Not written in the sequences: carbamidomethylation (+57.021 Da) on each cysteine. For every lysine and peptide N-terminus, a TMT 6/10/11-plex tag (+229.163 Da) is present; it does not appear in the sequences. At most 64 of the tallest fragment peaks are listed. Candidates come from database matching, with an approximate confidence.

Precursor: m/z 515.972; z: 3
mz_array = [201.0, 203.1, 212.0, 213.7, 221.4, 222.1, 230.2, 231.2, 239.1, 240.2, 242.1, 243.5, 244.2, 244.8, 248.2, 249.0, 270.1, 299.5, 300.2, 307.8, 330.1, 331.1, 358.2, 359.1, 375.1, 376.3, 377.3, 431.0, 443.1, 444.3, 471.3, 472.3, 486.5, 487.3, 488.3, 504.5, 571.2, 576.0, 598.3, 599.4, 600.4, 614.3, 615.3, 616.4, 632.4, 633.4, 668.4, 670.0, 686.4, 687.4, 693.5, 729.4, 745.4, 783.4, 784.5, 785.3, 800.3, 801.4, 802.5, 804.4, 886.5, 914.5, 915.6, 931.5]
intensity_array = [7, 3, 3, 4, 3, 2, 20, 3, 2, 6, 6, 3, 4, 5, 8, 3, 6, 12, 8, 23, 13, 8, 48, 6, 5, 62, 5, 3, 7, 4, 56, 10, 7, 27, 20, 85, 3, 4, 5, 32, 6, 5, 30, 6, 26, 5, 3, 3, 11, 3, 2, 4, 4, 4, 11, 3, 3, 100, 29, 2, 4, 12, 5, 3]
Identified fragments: 376.3 y1; 632.4 y3; 745.4 y4; 358.2 b1; 471.3 b2; 599.4 b3; 300.2 b3++; 686.4 b4; 801.4 b5; 914.5 b6; 487.3 y2-NH3; 783.4 b5-H2O; 330.1 a1; 359.1 b1 iso1; 377.3 y1 iso1; 472.3 b2 iso1; 600.4 b3 iso1; 633.4 y3 iso1; 687.4 b4 iso1; 802.5 b5 iso1; 915.6 b6 iso1
Top hit: QLQSDLQQK
Est. probability: 99%
Could also be: n/a
Chemical formula: C61[13C]8H118N16[15N]2O21; Matched intensity: 57%; Backbone bonds with an ion: 7 of 8; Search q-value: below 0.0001; Order taken from the database: none

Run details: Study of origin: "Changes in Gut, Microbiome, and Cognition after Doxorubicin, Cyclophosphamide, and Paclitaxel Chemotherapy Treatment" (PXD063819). Source organism: Mus musculus. The digesting enzyme was trypsin. Instrument: Orbitrap Eclipse. Fragment tolerance: 0.5 m/z.